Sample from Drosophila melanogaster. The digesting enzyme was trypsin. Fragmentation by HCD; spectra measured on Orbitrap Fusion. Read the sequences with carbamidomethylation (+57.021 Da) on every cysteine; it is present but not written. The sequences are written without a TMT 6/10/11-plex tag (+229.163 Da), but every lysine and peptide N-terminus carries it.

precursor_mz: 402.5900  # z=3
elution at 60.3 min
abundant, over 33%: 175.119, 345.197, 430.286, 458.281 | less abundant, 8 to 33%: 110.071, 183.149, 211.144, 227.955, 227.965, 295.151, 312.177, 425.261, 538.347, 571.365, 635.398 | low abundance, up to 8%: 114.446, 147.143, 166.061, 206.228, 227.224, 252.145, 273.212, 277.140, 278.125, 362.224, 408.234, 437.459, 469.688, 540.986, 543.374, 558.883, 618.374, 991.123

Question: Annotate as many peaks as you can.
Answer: 175.119 (y1), 312.177 (y2), 425.261 (y3), 538.347 (y4), 635.398 (y5), 345.197 (b1), 458.281 (b2), 571.365 (b3), 295.151 (y2-NH3), 408.234 (y3-NH3), 618.374 (y5-NH3), 430.286 (a2), 543.374 (a3), 183.149 (IP-CO internal), 211.144 (IP internal), 110.071 (imm(H))

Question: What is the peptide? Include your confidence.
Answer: {"DIIPIIHR": "99%"}